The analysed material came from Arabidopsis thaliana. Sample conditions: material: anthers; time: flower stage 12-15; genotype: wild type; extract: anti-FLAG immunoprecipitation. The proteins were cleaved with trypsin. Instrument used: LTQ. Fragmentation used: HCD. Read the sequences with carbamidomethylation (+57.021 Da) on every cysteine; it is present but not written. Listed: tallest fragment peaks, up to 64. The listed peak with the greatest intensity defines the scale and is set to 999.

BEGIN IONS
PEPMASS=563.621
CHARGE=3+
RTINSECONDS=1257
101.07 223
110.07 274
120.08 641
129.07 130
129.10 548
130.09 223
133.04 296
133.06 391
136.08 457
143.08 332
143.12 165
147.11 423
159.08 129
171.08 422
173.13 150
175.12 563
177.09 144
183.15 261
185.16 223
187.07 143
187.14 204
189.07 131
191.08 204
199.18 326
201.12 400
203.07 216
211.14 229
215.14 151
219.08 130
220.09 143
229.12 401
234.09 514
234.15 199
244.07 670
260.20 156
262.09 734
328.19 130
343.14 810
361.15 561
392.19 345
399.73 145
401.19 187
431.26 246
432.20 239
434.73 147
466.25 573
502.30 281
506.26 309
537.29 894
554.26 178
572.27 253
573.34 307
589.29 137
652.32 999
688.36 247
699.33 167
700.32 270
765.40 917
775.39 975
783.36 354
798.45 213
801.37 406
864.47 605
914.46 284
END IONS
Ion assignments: Imm-Q at 101.07 | y(1)-H2O at 129.10 | y(1)-NH3 at 130.09 | y(1) at 147.11 | y(2) at 260.20 | b(8)-H2O++ at 392.19 | b(8)++ at 401.19 | y(4) at 431.26 | y(5) at 502.30 | b(6)-H2O at 554.26 | b(6) at 572.27 | y(7) at 688.36 | b(7) at 700.32 | y(8) at 775.39 | b(8)-H2O at 783.36 | b(8) at 801.37 | b(9) at 914.46
Peptide call: KADEGAQTISDAAGNLK (almost certain, 99%)
Share of listed intensity explained: 25%
Residues the ladder does not order: K1-A6, D11-A12, G14-N15